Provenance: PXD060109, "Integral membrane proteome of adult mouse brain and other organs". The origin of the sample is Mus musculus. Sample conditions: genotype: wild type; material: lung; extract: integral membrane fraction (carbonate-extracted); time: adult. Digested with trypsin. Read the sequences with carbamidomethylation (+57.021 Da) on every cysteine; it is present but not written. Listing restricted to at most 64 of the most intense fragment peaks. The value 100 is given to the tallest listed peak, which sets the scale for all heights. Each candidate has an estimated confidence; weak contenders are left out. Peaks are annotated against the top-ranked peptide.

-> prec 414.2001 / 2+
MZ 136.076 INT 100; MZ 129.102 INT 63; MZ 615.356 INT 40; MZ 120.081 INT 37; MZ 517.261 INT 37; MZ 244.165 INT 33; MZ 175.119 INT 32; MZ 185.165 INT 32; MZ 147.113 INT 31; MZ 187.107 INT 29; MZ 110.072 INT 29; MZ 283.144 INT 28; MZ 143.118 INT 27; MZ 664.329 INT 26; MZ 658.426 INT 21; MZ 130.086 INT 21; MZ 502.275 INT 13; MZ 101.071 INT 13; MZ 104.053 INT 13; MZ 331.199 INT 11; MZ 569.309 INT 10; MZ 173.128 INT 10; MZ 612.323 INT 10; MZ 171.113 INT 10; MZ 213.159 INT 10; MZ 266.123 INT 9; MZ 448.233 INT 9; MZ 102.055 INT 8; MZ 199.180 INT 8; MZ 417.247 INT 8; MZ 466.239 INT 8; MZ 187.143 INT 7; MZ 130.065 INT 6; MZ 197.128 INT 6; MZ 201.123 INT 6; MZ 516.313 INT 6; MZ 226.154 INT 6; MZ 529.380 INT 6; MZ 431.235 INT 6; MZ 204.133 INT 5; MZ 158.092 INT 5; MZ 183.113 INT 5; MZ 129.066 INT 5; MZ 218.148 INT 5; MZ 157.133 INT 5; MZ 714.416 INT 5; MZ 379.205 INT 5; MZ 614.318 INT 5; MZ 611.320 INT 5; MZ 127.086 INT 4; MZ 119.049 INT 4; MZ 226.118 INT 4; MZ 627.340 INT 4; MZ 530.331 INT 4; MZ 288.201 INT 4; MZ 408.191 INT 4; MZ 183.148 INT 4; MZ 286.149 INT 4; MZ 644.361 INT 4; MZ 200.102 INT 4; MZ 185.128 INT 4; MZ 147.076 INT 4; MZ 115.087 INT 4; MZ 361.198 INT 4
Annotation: y1 (147.11); y2 (244.17); y3 (331.20); y5 (517.26); y6 (664.33); y1-H2O (129.10); y1-NH3 (130.09); y2-H2O (226.15); a2 (283.14); immonium E (102.06); immonium F (120.08); immonium Y (136.08)
What it could be:
1) YFGESPK (prob. 0.98)
Formula: C39H54N8O12
Theoretical neutral mass: 826.3861 Da
Error: -0.6 ppm
Bond coverage: 5 of 6
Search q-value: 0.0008
Organism: Mus musculus
Precursor neutral mass: 826.386 Da
Order not shown by the fragments: G3-E4